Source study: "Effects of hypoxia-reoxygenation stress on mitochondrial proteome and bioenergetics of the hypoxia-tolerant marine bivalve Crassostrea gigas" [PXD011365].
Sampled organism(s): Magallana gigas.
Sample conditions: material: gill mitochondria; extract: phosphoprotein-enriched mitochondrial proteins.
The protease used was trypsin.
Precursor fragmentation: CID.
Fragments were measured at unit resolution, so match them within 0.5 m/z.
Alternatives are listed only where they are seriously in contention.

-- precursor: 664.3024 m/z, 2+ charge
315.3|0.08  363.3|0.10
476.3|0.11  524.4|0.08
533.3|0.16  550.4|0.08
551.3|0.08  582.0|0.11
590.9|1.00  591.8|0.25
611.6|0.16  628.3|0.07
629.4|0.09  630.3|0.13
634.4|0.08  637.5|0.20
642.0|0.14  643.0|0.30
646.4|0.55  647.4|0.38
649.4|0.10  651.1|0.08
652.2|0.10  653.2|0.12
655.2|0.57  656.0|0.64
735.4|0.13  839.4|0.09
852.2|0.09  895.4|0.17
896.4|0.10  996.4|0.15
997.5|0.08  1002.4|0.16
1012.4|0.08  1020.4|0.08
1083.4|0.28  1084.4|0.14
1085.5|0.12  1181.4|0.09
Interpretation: FPSTC[Carbamidomethyl]C[Carbamidomethyl]VLTDK [near certain, 99%]
Modifications: carbamidomethylation on C5 and carbamidomethylation on C6 | Formula: C56H90N14O19S2 | Calculated mass: 1326.5948 Da | Precursor error: -3.4 ppm | Explained intensity: 42% | Backbone bonds with an ion: 8 of 10 | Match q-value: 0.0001 | From protein: Tetraspanin (A0A8W8NH91) | Location: 174-184 | Organism: Magallana gigas | Precursor neutral mass: 1326.590 Da | Order not shown by the fragments: C6-V7, T9-D10
Assignments:
- 363.3: y3
- 476.3: y4
- 533.3: y9-H2O^2
- 590.9: y10^2
- 655.2: parent-H2O^2
- 735.4: y6
- 852.2: b7
- 895.4: y7
- 896.4: y7 isotope
- 996.4: y8
- 997.5: y8 isotope
- 1083.4: y9
- 1084.4: y9 isotope
- 1181.4: b10